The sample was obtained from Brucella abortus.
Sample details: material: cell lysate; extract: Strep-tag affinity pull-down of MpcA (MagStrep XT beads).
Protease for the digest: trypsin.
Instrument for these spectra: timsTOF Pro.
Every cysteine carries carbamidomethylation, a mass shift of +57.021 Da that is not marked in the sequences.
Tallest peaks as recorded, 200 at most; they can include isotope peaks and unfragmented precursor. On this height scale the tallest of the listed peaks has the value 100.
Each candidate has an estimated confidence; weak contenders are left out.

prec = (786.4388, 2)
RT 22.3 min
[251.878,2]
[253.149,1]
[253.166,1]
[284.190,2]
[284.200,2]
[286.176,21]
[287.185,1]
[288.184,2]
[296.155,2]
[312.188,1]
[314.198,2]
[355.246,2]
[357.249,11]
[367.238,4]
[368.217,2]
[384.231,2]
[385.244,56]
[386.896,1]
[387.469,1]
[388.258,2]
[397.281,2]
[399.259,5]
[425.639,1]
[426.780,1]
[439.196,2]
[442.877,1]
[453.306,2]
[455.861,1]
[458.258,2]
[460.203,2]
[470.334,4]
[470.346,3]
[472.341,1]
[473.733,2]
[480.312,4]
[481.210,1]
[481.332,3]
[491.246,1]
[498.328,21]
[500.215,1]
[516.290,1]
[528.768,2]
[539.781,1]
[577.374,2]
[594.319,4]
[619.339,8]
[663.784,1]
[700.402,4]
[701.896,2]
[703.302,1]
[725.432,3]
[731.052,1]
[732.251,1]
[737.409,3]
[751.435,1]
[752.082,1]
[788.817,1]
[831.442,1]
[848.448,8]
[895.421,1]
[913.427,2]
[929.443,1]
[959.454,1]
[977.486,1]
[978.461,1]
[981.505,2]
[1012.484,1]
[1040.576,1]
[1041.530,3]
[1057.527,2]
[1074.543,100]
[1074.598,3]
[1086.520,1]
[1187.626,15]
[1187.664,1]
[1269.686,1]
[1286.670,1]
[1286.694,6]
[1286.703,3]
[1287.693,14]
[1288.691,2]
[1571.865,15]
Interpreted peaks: 286.176 -> b(3) | 357.249 -> a(4) | 367.238 -> b(4)-H2O | 385.244 -> b(4) | 397.281 -> int AIVI | 470.334 -> a(5) | 480.312 -> b(5)-H2O | 498.328 -> b(5) | 528.768 -> y(9)-H2O++ | 577.374 -> b(6)-H2O | 594.319 -> y(10)++ | 619.339 -> y(5) | 848.448 -> y(7) | 977.486 -> y(8) | 1074.543 -> y(9) | 1187.626 -> y(10) | 1286.694 -> y(11) | 1571.865 -> p
Proposed peptide: TAIVIPETQSQEKK [0.90]
Modifications: none | Theoretical neutral mass: 1570.8566 Da | Mass error: +4.1 ppm | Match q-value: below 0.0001 | Organism: Brucella abortus | Measured neutral mass: 1570.863 Da | Residues whose order the peaks leave open: T1-I3, T8-Q9, S10-K14